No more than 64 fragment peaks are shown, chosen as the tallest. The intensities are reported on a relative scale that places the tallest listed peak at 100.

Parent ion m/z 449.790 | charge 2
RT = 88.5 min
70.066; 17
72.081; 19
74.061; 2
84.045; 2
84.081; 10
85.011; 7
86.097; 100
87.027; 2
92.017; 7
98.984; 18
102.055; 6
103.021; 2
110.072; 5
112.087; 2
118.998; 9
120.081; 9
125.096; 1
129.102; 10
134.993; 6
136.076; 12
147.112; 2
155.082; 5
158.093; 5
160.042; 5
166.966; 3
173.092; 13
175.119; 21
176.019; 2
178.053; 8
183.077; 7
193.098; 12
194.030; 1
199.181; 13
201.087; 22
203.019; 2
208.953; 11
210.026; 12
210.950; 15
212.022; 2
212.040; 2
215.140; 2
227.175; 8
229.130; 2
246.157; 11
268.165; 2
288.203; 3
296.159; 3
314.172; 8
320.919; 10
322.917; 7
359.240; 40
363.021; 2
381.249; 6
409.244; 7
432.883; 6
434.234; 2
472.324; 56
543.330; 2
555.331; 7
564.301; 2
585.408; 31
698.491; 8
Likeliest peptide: EALLIIAR [99%]
Modified residues: none
Monoisotopic mass: 897.5648 Da
Intensity explained: 58%
Measured neutral mass: 897.565 Da
Fragment matches: immonium E-H2O at 84.045, immonium L/I at 86.097, a1 at 102.055, immonium R-NH3 at 112.087, y1-NH3 at 158.093, a2 at 173.092, y1 at 175.119, b2-H2O at 183.077, int(LL-CO) at 199.181, b2 at 201.087, int(LL) at 227.175, y2-NH3 at 229.130, y2 at 246.157, b3-H2O at 296.159, b3 at 314.172, y3 at 359.240, b4-H2O at 409.244, y4 at 472.324, y5 at 585.408, y6 at 698.491

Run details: Source species: Pseudomonas aeruginosa PAO1. Sample conditions: strain: PAO1; material: cell lysate; medium: iron-starvation medium. Proteins were subjected to digestion with trypsin. Spectrometer: Q Exactive.